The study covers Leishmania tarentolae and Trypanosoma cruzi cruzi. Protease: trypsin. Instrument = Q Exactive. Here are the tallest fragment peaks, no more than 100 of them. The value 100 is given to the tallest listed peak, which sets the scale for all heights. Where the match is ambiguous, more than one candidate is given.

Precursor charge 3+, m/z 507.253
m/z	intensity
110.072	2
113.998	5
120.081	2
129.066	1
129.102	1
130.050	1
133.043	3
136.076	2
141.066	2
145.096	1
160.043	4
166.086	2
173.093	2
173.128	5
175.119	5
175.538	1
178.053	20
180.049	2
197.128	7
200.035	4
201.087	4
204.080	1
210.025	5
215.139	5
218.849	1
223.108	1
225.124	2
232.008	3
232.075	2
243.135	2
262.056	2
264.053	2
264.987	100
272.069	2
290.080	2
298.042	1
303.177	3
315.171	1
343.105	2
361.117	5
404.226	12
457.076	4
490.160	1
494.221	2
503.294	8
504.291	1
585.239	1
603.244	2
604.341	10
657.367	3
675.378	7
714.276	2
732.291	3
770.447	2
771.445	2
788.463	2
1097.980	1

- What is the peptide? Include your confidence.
  ELEC[Carbamidomethyl]AELATVTQR
Certainty: firm

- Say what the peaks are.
  y1 at 175.119 | y2 at 303.177 | y3 at 404.226 | y4 at 503.294 | y5 at 604.341 | y6 at 675.378 | y7 at 788.463 | b2 at 243.135 | b5 at 603.244 | b6 at 732.291 | y6-H2O at 657.367 | y7-H2O at 770.447 | b2-H2O at 225.124 | b5-H2O at 585.239 | b6-H2O at 714.276 | a2 at 215.139 | int(EC[Carbamidomethyl]A-H2O) at 343.105 | int(EC[Carbamidomethyl]A) at 361.117 | int(EC[Carbamidomethyl]AE) at 490.160 | Imm-C(cam) at 133.043

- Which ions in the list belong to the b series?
  b2, b5 and b6.

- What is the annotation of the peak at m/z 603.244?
  What appears at m/z 603.244 is b5, namely the first 5 residues (ELECA), charge 1+.

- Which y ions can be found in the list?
  y1, y2, y3, y4, y5, y6 and y7.